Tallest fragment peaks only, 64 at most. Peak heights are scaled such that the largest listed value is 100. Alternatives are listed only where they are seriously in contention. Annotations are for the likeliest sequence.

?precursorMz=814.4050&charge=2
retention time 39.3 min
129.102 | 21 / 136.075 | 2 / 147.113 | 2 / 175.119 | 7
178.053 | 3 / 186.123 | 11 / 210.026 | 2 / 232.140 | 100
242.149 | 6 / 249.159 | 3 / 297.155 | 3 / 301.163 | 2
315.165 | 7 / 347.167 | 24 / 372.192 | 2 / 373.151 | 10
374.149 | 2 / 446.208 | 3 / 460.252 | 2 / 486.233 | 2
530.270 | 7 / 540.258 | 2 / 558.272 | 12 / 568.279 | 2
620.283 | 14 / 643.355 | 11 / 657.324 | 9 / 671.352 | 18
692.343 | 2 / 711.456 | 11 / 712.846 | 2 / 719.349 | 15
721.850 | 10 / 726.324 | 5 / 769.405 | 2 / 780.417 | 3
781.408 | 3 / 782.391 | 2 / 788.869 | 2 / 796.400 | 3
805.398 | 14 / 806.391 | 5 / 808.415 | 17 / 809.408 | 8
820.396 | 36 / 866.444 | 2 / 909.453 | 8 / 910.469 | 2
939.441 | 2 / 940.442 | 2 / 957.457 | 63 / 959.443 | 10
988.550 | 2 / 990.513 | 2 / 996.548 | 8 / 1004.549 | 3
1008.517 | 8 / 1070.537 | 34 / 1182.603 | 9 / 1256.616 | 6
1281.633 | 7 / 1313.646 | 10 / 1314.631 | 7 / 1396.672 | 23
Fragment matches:
y2+ 232.140
y8+ 957.457
y7+ 820.396
y9+ 1070.537
y3+ 347.167
b12+ 1396.672
b6+ 671.352
b7+ 808.415
y6+ 719.349
parent-H2O++ 805.398
y5+ 620.283
b5+ 558.272
b2+ 186.123
a6+ 643.355
y12++ 721.850
EGW internal 373.151
y11+ 1313.646
y11++ 657.324
b9+ 1008.517
b8+ 909.453
y1+ 175.119
a5+ 530.270
b11+ 1281.633
b3+ 315.165
y10+ 1256.616
b3-H2O+ 297.155
a7+ 780.417
y8-NH3+ 940.442
y8-H2O+ 939.441
y4+ 460.252
y12-H2O++ 712.846
b9-H2O+ 990.513
b4+ 372.192
b5-H2O+ 540.258
EGWI internal 486.233
Match: GKEGWIHTVC[Carbamidomethyl]IN[Deamidated]GR
Confidence in the match: secure
Calculated monoisotopic mass: 1626.7937 Da
Precursor mass error: +1.1 ppm
Cleavages seen: 12 of 13
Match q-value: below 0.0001
Protein: Complement factor H (CFH, P08603)
Species: Homo sapiens
Stretches of unproven order: G1-K2

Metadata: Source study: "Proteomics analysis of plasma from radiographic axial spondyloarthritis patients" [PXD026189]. Biological source: Homo sapiens. The protease used was trypsin. Data acquired on Q Exactive HF.